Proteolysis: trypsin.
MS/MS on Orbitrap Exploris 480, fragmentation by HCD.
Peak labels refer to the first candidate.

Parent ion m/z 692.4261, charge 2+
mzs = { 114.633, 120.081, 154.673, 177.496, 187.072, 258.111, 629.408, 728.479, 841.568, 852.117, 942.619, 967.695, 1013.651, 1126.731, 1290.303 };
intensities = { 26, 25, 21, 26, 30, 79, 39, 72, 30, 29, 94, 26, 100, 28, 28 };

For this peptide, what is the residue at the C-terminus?
Arginine, i.e. R.

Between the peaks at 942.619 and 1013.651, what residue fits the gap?
They sit 71.032 apart, and that matches alanine (A) (residue mass 71.037).

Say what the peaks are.
  187.072 b_2
  258.111 b_3
  629.408 y_5
  728.479 y_6
  841.568 y_7
  942.619 y_8
  1013.651 y_9
  1126.731 y_10

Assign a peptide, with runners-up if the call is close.
1. GEALATLVVNKLR (99%)

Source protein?
Chaperonin GroEL (groL, A0A4V0YRB5, Solidesulfovibrio carbinolicus), residues 256 to 268.

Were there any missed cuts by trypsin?
The enzyme failed to cut after K11, giving a count of 1.